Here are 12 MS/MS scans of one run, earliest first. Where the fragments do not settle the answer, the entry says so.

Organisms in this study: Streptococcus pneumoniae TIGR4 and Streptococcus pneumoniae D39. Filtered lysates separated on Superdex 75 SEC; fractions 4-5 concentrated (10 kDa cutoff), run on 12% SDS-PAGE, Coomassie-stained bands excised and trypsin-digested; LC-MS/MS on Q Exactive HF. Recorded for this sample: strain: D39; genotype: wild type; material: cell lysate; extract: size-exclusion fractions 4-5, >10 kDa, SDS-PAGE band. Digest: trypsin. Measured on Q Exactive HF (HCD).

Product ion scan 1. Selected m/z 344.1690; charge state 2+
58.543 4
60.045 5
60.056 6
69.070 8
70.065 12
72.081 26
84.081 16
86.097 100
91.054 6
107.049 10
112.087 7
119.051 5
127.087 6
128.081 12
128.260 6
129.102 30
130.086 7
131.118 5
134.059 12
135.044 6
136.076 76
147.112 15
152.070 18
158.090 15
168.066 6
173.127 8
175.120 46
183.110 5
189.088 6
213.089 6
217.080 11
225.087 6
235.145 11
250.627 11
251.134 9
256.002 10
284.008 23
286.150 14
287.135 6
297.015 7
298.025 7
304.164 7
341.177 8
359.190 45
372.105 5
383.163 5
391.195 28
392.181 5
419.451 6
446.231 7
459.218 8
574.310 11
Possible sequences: no peptide assigned

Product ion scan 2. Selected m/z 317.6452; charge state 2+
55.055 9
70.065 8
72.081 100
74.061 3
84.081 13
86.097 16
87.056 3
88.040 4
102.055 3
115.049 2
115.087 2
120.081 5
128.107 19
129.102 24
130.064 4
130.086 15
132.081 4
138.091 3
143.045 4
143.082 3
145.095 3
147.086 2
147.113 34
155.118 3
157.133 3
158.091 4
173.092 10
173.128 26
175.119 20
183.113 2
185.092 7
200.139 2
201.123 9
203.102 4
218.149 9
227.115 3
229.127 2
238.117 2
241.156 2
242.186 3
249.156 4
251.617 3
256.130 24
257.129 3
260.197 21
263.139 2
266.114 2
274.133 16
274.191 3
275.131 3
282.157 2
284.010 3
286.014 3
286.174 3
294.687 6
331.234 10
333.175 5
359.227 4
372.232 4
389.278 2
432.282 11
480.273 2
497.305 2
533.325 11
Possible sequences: no confident match

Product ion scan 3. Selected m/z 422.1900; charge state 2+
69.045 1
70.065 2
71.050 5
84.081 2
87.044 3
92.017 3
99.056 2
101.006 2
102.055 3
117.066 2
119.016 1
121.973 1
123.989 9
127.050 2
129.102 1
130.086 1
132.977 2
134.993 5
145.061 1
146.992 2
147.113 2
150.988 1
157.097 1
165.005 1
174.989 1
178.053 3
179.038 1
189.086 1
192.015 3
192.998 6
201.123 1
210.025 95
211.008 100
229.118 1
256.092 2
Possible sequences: no confident match

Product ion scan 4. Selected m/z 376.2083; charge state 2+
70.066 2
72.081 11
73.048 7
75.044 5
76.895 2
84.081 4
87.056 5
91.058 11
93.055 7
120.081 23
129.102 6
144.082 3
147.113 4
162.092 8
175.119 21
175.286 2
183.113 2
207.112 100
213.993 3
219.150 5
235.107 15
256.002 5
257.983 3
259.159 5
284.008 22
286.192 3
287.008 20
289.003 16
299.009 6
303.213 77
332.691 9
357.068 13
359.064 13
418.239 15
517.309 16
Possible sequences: unknown

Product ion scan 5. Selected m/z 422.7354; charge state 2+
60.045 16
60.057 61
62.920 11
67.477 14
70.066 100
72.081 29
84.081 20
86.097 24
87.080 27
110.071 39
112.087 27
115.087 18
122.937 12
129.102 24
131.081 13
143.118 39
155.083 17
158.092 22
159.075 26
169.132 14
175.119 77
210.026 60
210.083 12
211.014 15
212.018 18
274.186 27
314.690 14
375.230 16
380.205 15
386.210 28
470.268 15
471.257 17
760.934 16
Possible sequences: not identified

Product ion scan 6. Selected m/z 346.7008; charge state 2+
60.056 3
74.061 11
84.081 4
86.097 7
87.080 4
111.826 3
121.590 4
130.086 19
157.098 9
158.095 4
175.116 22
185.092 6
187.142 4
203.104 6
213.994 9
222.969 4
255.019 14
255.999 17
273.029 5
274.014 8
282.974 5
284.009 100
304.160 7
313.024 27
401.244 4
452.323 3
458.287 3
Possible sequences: no confident match

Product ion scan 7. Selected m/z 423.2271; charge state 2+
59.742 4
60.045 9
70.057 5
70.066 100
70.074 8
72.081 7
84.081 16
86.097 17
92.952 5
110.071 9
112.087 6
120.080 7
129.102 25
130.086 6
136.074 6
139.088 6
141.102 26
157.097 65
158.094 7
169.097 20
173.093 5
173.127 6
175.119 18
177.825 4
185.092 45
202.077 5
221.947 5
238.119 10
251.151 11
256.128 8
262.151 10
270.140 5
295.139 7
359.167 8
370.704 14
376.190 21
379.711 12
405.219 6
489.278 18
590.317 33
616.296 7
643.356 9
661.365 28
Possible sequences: no peptide assigned

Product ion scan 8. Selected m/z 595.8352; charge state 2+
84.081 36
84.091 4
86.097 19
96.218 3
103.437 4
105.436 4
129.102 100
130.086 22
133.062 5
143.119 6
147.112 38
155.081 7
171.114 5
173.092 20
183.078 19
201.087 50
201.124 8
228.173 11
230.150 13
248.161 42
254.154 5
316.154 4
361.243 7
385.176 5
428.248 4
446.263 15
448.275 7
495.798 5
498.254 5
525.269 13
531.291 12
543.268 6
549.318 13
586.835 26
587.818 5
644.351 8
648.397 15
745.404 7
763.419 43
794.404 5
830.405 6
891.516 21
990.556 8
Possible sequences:
1. EAVKDVTSLTK (prob. 0.99)
Elemental formula: C51H91N13O19
Assignments:
84.081,imm. K-NH3
86.097,imm. L/I
129.102,y1-H2O
130.086,y1-NH3
143.119,int AV-CO
147.112,y1
171.114,int AV
173.092,a2
183.078,b2-H2O
201.087,b2
201.124,int VT
230.150,y2-H2O
248.161,y2
361.243,y3
428.248,b4
446.263,y8^2+
448.275,y4
495.798,y9^2+
525.269,b5-H2O
543.268,b5
549.318,y5
586.835,precursor-H2O^2+
648.397,y6
745.404,y7-H2O
763.419,y7
891.516,y8

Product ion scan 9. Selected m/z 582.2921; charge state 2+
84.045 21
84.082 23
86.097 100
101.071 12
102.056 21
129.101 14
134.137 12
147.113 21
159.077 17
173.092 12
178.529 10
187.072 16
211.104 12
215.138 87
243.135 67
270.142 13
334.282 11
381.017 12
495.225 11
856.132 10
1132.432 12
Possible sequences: unknown

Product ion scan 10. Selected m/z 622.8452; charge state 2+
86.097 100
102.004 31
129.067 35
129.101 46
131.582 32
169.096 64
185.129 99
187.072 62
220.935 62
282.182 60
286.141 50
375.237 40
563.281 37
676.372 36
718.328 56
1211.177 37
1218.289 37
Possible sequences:
1. GEVVALIGSSGAGK (prob. 0.90)
Elemental formula: C53H93N15O19
Assignments:
86.097,imm. L/I
129.101,y1-H2O
187.072,b2
286.141,b3
563.281,y7
676.372,y8

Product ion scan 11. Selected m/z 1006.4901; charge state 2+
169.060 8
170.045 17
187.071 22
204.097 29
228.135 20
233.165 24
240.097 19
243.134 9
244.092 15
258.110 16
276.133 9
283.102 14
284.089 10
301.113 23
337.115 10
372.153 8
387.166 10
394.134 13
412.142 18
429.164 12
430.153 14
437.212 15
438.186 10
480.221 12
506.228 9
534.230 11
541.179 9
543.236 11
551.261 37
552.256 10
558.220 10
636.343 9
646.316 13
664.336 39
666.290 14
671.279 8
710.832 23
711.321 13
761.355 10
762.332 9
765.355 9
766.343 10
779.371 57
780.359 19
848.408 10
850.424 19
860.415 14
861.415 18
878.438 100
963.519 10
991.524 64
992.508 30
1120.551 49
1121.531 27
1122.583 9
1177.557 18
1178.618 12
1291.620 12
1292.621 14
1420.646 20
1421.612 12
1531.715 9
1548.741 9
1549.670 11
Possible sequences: none found

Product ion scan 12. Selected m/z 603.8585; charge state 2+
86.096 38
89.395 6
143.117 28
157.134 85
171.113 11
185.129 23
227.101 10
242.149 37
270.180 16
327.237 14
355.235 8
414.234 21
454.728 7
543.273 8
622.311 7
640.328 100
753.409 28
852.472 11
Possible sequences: unidentified